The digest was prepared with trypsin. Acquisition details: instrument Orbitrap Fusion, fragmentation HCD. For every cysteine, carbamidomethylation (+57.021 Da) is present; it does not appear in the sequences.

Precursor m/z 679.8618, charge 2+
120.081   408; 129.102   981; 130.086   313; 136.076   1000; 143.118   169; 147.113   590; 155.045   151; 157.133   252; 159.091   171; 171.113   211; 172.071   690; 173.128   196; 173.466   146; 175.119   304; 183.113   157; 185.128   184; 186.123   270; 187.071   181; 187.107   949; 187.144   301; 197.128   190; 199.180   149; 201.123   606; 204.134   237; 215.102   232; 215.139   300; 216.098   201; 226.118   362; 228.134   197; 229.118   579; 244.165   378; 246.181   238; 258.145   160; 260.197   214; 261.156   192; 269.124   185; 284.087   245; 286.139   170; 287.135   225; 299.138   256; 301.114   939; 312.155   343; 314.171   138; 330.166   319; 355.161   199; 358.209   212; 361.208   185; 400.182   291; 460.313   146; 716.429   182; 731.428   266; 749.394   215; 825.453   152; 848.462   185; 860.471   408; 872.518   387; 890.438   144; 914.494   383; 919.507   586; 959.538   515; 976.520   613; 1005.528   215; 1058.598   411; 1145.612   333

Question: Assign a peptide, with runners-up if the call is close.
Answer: NGEVVEGTVIDVK, almost certain, 99%

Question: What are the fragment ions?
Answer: y1-H2O (129.102), y1-NH3 (130.086), y1 (147.113), b2-NH3 (155.045), b2 (172.071), y2 (246.181), int(GTV) (258.145), b3-NH3 (284.087), int(GEV) (286.139), b3 (301.114), y3 (361.208), b4 (400.182), y7 (731.428), y8 (860.471), y9 (959.538), y10 (1058.598)

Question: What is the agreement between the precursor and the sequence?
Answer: m/z (calc) = 679.8617; error = +0.1 ppm.

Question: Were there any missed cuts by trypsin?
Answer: No.